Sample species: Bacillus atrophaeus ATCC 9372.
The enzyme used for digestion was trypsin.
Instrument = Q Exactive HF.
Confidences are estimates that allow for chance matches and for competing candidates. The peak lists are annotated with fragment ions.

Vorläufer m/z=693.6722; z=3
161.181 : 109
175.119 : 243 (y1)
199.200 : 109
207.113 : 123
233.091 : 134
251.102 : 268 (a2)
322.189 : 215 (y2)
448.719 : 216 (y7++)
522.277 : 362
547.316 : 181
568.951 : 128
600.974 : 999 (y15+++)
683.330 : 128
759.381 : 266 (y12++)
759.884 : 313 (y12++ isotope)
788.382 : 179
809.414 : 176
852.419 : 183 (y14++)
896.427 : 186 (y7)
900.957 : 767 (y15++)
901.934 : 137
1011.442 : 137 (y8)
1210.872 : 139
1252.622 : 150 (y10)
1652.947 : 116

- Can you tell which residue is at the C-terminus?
  Arginine (R)

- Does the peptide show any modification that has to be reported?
  No modifications to list.

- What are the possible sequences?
  YDPSVHQLKDGEKMEFR (0.99)